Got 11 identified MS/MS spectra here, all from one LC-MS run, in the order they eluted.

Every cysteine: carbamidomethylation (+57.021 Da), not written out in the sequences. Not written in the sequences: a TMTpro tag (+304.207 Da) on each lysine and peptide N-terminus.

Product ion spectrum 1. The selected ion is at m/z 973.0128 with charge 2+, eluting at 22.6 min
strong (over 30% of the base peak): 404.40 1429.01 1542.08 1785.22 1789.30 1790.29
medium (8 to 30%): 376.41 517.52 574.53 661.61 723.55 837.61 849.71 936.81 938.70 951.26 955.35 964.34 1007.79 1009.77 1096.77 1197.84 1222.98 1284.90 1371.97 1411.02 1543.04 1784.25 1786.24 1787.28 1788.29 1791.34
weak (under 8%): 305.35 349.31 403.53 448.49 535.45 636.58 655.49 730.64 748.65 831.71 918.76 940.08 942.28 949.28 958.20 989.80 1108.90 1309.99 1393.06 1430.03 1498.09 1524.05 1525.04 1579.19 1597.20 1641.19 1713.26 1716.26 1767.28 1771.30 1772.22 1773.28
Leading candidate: VLGSSTSATNSTSVSSR
Confidence: 99%
Modified residues: only the fixed ones
Explained intensity: 68%
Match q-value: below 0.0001
Protein match: PCNA-associated factor (PCLAF, Q15004)
Marked peaks: y3 +SSR at 349.31; y4 +V at 448.49; y5 +S at 535.45; y6 +T at 636.58; y7 +S at 723.55; y8 +N at 837.61; y9 +T at 938.70; y10 +A at 1009.77; y11 +S at 1096.77; y12 +T at 1197.84; y13 +S at 1284.90; y14 +S at 1371.97; y15 +G at 1429.01; y16 +L at 1542.08; b1 +V at 404.40; b3 +LG at 574.53; b4 +S at 661.61; b5 +S at 748.65; b6 +T at 849.71; b7 +S at 936.81; b8 +A at 1007.79; b9 +T at 1108.90; b10 +N at 1222.98; b11 +S at 1309.99; b12 +T at 1411.02; b13 +S at 1498.09; b14 +V at 1597.20; b16 +SS at 1771.30; y16-H2O at 1524.05; b5-H2O at 730.64; b6-H2O at 831.71; b7-H2O at 918.76; b8-H2O at 989.80; b12-H2O at 1393.06; b14-H2O at 1579.19; a1 at 376.41; b2 or y5-H2O at 517.52; precursor-H2O++ at 964.34; y15 M+1 at 1430.03; y16 M+1 at 1543.04; b16 M+1 at 1772.22

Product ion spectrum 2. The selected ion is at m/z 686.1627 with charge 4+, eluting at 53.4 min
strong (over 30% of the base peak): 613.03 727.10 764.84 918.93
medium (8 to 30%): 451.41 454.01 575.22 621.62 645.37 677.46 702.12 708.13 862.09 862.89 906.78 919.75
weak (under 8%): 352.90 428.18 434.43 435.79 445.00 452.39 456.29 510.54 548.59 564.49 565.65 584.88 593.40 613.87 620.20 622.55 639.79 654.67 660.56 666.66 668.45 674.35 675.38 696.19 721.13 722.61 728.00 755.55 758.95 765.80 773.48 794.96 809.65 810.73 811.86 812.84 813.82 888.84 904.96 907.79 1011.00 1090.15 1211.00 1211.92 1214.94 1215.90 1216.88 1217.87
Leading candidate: REEKEETLVIPSTGIK
Confidence: 99%
Modified residues: only the fixed ones
Explained intensity: 71%
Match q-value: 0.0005
Protein match: Protein LTV1 homolog (LTV1, Q96GA3)
Marked peaks: y1 +K at 451.41; y2 +I at 564.49; y3 +G at 621.62; y4 +T at 722.61; y5 +S at 809.65; y6 +P at 906.78; y6++ at 454.01; y7++ +I at 510.54; b9++ at 862.09; b9+++ at 575.22; b10++ +I at 918.93; b10+++ at 613.03; b11+++ +P at 645.37; b13+++ +ST at 708.13; b14+++ +G at 727.10; b15+++ +I at 764.84; y1-NH3 at 434.43; y1 M+1 at 452.39; y2 M+1 at 565.65; y3 M+1 at 622.55; y5 M+1 at 810.73; y6 M+1 at 907.79

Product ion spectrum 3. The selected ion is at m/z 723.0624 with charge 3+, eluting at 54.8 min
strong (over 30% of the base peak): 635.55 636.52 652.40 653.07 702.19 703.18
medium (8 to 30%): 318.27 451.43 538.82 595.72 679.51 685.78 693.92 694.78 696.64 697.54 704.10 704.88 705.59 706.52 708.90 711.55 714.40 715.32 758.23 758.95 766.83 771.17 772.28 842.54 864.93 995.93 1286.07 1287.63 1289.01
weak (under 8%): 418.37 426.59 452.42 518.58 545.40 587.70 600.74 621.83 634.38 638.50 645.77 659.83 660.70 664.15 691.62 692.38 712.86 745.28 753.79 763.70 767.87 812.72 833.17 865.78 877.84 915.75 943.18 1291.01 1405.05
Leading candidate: LDNSPNMNITQPSK
Confidence: 90%
Modified residues: only the fixed ones
Explained intensity: 37%
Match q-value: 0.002
Protein match: Nuclear receptor coactivator 3 (NCOA3, Q9Y6Q9)
Marked peaks: y1 +K at 451.43; y3 +PS at 635.55; y4 +Q at 763.70; y5 +T at 864.93; b1 +L at 418.37; b9++ at 652.40; b10 +T at 1405.05; b10++ at 703.18; b11-H2O++ at 758.23; y2 or b7++ at 538.82; y1 M+1 at 452.42; y3 M+1 at 636.52; y5 M+1 at 865.78

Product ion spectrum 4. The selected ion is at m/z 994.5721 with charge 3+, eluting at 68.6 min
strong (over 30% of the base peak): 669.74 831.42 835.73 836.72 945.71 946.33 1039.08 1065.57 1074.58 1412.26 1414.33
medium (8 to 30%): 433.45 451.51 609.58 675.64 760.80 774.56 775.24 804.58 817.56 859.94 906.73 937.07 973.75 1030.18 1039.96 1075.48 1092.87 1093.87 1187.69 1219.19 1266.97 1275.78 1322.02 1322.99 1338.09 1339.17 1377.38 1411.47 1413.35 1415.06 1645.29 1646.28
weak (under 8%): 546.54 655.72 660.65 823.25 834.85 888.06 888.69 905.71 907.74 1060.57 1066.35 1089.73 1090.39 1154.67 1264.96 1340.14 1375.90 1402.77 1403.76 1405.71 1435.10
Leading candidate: QIEETKPLLGGDVSAPEGTK
Confidence: 99%
Modified residues: only the fixed ones
Explained intensity: 59%
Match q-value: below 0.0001
Protein match: C-Maf-inducing protein (CMIP, Q8IY22)
Marked peaks: y1 +K at 451.51; y3 +GT at 609.58; y5 +PE at 835.73; y6 +A at 906.73; y8 +VS at 1092.87; y10 +GD at 1264.96; y11 +G at 1322.02; y14++ +PLL at 823.25; y16++ +TK at 1089.73; b1 +Q at 433.45; b2 +I at 546.54; b3 +E at 675.64; b4 +E at 804.58; b5 +T at 905.71; b6 +K at 1338.09; b6++ at 669.74; b9++ +PLL at 831.42; b10++ +G at 859.94; b12++ +GD at 945.71; b15++ +VSA at 1074.58; b15-H2O++ at 1065.57; y13++ or b8++ at 774.56; b14++ or y15++ at 1039.08; y5 M+1 at 836.72; y6 M+1 at 907.74; y8 M+1 at 1093.87; y11 M+1 at 1322.99; b6 M+1 at 1339.17

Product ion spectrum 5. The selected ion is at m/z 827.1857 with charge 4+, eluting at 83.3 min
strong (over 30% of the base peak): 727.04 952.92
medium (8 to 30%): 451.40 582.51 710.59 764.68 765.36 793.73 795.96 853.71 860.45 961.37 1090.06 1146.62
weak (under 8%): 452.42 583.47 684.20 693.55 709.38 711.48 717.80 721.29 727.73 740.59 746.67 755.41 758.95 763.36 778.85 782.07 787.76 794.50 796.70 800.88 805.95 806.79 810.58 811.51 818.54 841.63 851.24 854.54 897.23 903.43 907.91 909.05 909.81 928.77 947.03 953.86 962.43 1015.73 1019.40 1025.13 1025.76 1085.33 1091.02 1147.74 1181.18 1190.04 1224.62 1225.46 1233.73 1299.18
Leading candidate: AQLEPLQQHLQDSQQEISSMQMK
Confidence: 99%
Modified residues: only the fixed ones
Explained intensity: 51%
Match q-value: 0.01
Protein match: Epidermal growth factor receptor substrate 15 (EPS15, P42566)
Marked peaks: y1 +K at 451.40; y2 +M at 582.51; y3 +Q at 710.59; y4 +M at 841.63; y6 +SS at 1015.73; b4 at 746.67; b11++ at 795.96; b12++ +D at 853.71; b14++ +SQ at 961.37; b15++ +Q at 1025.13; b16+++ +E at 727.04; b14-NH3++ or b22+++ at 952.92; y1 M+1 at 452.42; y2 M+1 at 583.47; y3 M+1 at 711.48

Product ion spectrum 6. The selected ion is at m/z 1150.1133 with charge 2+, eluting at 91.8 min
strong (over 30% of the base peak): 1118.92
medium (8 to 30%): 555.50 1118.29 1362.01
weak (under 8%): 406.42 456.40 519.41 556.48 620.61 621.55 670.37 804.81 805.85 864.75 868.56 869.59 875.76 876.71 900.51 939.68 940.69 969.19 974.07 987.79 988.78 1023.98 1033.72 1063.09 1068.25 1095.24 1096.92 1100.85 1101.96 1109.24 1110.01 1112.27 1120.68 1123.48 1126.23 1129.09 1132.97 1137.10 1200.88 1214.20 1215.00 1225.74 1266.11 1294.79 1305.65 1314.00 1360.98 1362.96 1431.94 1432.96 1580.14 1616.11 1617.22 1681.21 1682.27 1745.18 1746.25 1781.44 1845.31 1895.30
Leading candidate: TLTTM(+15.99)APYLSTEDVPLAR
Confidence: 90%
Modified residues: oxidation on M5
Explained intensity: 21%
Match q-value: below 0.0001
Protein match: Importin-4 (IPO4, Q8TEX9)
Marked peaks: y4 at 456.40; y5 +V at 555.50; y6 +D at 670.37; y9 +STE at 987.79; y10 +L at 1100.85; y12 +PY at 1360.98; y13 +A at 1431.94; b6 at 939.68; b13 at 1745.18; y5 M+1 at 556.48; b6 M+1 at 940.69; y9 M+1 at 988.78; y10 M+1 at 1101.96; b13 M+1 at 1746.25

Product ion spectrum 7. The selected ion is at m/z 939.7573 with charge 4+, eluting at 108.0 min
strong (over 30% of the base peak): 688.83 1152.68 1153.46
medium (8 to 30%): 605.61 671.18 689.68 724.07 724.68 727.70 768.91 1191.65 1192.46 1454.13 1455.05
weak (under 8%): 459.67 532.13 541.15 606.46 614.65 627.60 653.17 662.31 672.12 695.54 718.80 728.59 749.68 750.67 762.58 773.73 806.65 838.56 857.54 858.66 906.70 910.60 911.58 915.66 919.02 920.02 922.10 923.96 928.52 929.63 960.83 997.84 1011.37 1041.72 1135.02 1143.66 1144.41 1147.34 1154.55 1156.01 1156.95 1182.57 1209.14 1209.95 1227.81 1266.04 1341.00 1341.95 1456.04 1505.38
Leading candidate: TTGMSQSTELLPDATDEEVAPPKPPLPGIR
Confidence: 90%
Modified residues: only the fixed ones
Explained intensity: 38%
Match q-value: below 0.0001
Protein match: Rap guanine nucleotide exchange factor 1 (RAPGEF1, Q13905)
Marked peaks: y7 at 749.68; y10++ +PPK at 688.83; y11++ +A at 724.07; y19+++ at 768.91; b4 at 695.54; b6 +SQ at 910.60; b7 +S at 997.84; b9 +TE at 1227.81; b10 +L at 1341.00; b10++ at 671.18; b11 +L at 1454.13; b11++ at 727.70; b17++ at 1041.72; y7 M+1 at 750.67; b6 M+1 at 911.58; b10 M+1 at 1341.95; b11 M+1 at 1455.05

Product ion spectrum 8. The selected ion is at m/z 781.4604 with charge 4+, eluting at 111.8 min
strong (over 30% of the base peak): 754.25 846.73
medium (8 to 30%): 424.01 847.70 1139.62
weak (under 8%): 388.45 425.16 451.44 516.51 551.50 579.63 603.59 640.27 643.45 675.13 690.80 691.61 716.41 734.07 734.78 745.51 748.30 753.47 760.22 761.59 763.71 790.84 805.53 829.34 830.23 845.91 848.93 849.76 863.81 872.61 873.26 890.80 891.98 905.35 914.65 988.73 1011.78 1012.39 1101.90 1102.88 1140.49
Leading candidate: EVDILNLPESELSTKPGLQK
Confidence: 99%
Modified residues: only the fixed ones
Explained intensity: 40%
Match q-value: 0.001
Protein match: AT-rich interactive domain-containing protein 4A (ARID4A, P29374)
Marked peaks: y1 +K at 451.44; y2 +Q at 579.63; y5 +PGL at 846.73; y5++ at 424.01; y6++ +K at 640.27; y7++ +T at 690.80; y13++ at 1011.78; b4 at 761.59; b7 +LNL at 1101.90; b12++ at 829.34; b13++ +S at 872.61; b15++ +TK at 1139.62; b11-H2O++ at 763.71; y5 M+1 at 847.70; b7 M+1 at 1102.88

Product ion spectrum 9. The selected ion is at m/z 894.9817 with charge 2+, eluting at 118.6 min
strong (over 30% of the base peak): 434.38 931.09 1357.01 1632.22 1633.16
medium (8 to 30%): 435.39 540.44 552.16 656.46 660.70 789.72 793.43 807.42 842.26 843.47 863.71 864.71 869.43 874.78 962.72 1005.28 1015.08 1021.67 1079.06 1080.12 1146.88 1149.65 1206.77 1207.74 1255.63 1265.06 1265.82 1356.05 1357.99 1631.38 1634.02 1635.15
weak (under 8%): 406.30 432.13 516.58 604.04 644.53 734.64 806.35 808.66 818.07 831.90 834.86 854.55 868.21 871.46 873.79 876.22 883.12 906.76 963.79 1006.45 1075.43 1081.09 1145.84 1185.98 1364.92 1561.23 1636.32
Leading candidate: EPIYIVTEYMAR
Confidence: 90%
Modified residues: only the fixed ones
Explained intensity: 18%
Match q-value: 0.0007
Protein match: Tyrosine-protein kinase Blk (BLK, P51451)
Marked peaks: y4 at 540.44; y7 +VTE at 869.43; y9 +YI at 1145.84; y11 +PI at 1356.05; b1 +E at 434.38; b3 +PI at 644.53; b4 +Y at 807.42; b4-H2O at 789.72; a1 at 406.30; b1 M+1 at 435.39

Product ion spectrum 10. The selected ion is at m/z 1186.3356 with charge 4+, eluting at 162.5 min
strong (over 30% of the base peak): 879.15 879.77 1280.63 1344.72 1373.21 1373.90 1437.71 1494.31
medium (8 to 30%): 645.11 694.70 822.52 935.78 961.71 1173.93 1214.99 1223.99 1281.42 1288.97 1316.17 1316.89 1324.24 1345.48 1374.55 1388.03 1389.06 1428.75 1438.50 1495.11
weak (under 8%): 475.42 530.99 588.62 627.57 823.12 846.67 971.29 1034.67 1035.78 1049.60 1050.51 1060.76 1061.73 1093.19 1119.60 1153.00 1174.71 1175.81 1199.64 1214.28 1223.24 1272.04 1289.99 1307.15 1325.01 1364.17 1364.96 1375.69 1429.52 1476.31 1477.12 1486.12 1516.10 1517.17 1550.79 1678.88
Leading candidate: AVQNEDVDLVQQLLEGGANVNFQEEEGGWTPLHNAVQM(+15.99)SR
Confidence: 90%
Modified residues: oxidation on M38
Explained intensity: 14%
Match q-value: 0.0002
Protein match: 2-5A-dependent ribonuclease (RNASEL, Q05823)
Marked peaks: y20++ at 1173.93; y21++ +V at 1223.24; b2 +AV at 475.42; b6 at 961.71; b9++ +VDL at 645.11; b10++ +V at 694.70; b12++ +QQ at 822.52; b13++ +L at 879.15; b14++ +L at 935.78

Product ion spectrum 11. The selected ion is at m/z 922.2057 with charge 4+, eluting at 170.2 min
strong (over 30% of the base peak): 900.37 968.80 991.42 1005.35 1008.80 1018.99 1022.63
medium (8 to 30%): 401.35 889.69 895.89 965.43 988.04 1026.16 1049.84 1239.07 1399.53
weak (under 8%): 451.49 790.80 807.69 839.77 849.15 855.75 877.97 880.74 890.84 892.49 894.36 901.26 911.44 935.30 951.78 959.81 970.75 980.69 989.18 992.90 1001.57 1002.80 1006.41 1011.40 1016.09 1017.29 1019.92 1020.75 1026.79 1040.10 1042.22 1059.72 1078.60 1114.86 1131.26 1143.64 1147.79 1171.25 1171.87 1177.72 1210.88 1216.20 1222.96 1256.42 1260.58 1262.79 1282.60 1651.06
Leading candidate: DIEQVPQQPTYVQALFDFDPQEDGELGFR
Confidence: 90%
Modified residues: only the fixed ones
Explained intensity: 6%
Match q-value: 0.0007
Protein match: Growth factor receptor-bound protein 2 (GRB2, P62993)
Marked peaks: y18++ at 1042.22; y24++ at 1399.53; b5 at 889.69; b5 M+1 at 890.84

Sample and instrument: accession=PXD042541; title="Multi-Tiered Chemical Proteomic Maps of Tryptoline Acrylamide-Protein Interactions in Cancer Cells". In terms of species, the sample is from Homo sapiens. The study maps protein targets of stereochemically defined, alkyne-tagged tryptoline acrylamide electrophiles (stereoprobes) in human cancer cells. It combines protein-directed and cysteine-directed activity-based protein profiling of compound-treated cells. Each run appears to combine several compound treatments in one multiplexed sample. Conditions of this sample: strain: Ramos; material: cells. Peptides were produced with trypsin as the protease. These are CID spectra. Fragment m/z values are accurate only to about 0.5.